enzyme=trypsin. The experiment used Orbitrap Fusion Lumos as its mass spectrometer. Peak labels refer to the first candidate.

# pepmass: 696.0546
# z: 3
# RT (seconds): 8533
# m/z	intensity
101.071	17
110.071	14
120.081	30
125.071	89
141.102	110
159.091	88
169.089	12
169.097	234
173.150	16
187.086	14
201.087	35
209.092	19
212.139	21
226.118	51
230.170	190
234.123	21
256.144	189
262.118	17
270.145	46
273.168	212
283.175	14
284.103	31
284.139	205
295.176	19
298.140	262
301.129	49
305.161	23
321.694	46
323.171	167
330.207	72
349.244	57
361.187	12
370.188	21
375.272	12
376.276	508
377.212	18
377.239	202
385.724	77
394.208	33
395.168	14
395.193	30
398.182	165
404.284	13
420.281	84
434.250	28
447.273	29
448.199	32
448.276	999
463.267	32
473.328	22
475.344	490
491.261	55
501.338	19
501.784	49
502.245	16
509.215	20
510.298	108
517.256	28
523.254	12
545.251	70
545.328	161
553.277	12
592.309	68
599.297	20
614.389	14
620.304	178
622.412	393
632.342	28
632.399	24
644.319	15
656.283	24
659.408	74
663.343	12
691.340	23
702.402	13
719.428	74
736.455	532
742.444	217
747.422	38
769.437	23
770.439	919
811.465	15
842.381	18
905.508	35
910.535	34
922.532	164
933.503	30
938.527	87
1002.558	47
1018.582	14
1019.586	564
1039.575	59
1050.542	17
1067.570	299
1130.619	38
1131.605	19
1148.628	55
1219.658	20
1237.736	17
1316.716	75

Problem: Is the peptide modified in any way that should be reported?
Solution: Yes: a TMT 6/10/11-plex tag on the N-terminus and a TMT 6/10/11-plex tag on K14.

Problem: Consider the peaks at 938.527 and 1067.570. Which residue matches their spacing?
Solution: The gap is 129.043, which matches glutamate (E), residue mass 129.043.

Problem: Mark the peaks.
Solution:
- 448.276: b2
- 770.439: b5
- 1019.586: y6
- 736.455: y4
- 376.276: y1
- 475.344: y2
- 622.412: y3
- 1067.570: b8
- 298.140: int PAE
- 169.097: int AP
- 742.444: a5
- 284.139: int PW
- 377.239: b1
- 230.170: cleaved tag
- 256.144: int PW-CO
- 620.304: int PPQPAE
- 323.171: int PPQ
- 398.182: int PWN
- 922.532: y5
- 545.328: b3
- 141.102: int AP-CO
- 510.298: y6 2+
- 159.091: immonium W
- 938.527: b7
- 420.281: a2
- 1316.716: y9
- 719.428: y4-NH3
- 545.251: int PWNF
- 1039.575: a8
- 349.244: a1
- 491.261: int PPQPA
- 1148.628: y7
- 226.118: int PQ
- 301.129: int WN
- 501.784: y6-NH3 2+
- 1002.558: y6-NH3
- 1130.619: y7-H2O
- 201.087: int AE
- 905.508: y5-NH3
- 910.535: a7
- 394.208: int APPQ
- 448.199: int WNF
- 395.193: int PAEP
- 120.081: immonium F
- 234.123: int NF-CO
- 1219.658: y8
- 1131.605: y7-NH3
- 262.118: int NF
- 1050.542: b8-NH3
- 101.071: immonium Q
- 644.319: int PWNFV
- 523.254: int PQPAE
- 361.187: int NFV

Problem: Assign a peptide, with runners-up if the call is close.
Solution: (tmt)-FAPPQPAEPWNFVK(tmt)
Match probability: 0.99